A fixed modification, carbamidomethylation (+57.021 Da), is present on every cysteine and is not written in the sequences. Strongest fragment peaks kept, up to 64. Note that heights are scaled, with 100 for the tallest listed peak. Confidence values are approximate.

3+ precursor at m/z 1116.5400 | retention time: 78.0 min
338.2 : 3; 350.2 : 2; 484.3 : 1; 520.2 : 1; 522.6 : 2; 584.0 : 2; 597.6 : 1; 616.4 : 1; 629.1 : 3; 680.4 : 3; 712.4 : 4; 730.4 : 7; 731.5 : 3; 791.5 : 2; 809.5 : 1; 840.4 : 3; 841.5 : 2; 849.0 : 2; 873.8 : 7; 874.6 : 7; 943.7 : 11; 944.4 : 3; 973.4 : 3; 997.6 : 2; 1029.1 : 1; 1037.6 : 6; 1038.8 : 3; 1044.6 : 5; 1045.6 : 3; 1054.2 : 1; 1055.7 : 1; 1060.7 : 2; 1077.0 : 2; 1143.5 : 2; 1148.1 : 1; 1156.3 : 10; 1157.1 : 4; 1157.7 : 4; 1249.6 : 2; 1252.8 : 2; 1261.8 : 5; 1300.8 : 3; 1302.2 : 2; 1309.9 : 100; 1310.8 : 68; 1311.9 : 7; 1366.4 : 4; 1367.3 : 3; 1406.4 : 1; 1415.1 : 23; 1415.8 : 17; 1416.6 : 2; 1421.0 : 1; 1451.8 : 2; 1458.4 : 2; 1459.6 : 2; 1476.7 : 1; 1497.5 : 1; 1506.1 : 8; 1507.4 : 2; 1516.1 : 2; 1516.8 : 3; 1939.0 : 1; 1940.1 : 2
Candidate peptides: {"AVFDSPLPPLPCDGSVNPDLLVGFSHYDYR": "90%"}
Mods: only the fixed ones | Molecular formula: C153H223N37O46S | Monoisotopic mass: 3346.5969 Da | Explained intensity: 56% | Backbone bonds with an ion: 13 of 29 | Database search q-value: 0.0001 | Protein match: Uncharacterized protein (Tb08.30K1.710, Q57TT3) | Protein positions: 180-209 | Species: Trypanosoma brucei | Residues the ladder does not order: A1-F3, P8-L10, P11-D13, G14-N17, P18-L20, G23-F24, S25-D28, Y29-R30
Fragment annotation: 338.2 (y2), 629.1 (y10++), 712.4 (b7-H2O), 730.4 (b7), 731.5 (b7 isotope), 791.5 (y13++), 840.4 (y6), 873.8 (y23+++), 943.7 (y25+++), 1037.6 (b10), 1038.8 (b10 isotope), 1044.6 (y8), 1045.6 (y8 isotope), 1143.5 (y9), 1156.3 (y20++), 1300.8 (y23-H2O++), 1309.9 (y23++), 1366.4 (y24++), 1415.1 (y25++), 1458.4 (y26++), 1506.1 (b28++), 1516.1 (y27++), 1939.0 (y17), 1940.1 (y17 isotope)

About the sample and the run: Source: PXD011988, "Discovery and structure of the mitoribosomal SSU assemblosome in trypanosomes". The sample originates from Trypanosoma brucei brucei TREU927. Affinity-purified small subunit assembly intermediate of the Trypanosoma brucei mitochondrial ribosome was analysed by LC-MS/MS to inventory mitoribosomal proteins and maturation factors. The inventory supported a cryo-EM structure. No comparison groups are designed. Experimental condition: strain: TREU927; material: affinity-purified mitoribosomal small subunit assembly intermediate. The proteins underwent trypsin digestion. Which instrument? LTQ Orbitrap Elite. Fragment m/z values are accurate only to about 0.5.